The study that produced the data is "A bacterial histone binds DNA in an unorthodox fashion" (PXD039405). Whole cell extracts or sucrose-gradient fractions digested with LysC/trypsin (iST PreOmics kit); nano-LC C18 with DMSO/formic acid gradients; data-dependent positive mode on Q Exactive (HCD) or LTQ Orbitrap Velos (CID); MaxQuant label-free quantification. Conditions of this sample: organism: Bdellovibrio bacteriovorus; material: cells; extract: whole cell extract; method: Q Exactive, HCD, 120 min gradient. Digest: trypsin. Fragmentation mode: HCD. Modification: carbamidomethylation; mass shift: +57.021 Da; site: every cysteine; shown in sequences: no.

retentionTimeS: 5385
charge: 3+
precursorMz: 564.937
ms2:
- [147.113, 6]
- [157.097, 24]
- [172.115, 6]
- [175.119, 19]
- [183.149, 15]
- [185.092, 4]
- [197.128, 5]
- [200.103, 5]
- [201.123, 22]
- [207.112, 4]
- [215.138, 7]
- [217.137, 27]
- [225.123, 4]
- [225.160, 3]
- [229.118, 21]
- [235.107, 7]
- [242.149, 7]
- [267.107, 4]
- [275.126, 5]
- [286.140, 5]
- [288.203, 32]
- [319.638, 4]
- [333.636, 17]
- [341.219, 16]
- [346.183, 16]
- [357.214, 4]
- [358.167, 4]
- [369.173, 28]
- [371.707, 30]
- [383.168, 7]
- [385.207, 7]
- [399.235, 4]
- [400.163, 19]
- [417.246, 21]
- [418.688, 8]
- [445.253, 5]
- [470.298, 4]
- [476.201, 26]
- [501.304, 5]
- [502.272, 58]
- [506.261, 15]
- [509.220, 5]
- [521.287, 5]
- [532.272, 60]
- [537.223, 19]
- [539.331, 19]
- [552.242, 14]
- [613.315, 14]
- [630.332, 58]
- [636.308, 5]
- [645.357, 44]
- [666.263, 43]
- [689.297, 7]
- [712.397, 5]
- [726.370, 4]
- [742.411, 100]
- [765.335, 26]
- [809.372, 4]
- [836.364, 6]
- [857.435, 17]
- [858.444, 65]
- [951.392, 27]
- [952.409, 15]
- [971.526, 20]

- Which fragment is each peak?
  y1+ +R: 175.119
y2+ +I: 288.203
y3+ +E: 417.246
y4+ +D: 532.272
y5+ +L: 645.357
y6+ +P: 742.411
y6++: 371.707
y7+ +D: 857.435
b3+ +DFH: 400.163
b4+ +H: 537.223
b5+ +E: 666.263
b5++: 333.636
b6+ +V: 765.335
b6++: 383.168
b7+ +A: 836.364
b7++: 418.688
b8+ +D: 951.392
b8++: 476.201
y3-H2O+: 399.235
a2+: 235.107
internal-EV-CO: 201.123
internal-EV: 229.118
internal-HE: 267.107
internal-HH: 275.126
internal-VAD: 286.140

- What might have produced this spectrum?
  DFHHEVADPLDEIR, 99%
Further peaks fit a co-eluting peptide: GVLDLQGVNGR, charge 2, m/z 564.31; its peaks: b2+ 157.097, y3+ 346.183, b4+ 385.207, y4+ 445.253, y5+ 502.272, y6+ 630.332, y8+ 858.444, y9+ 971.526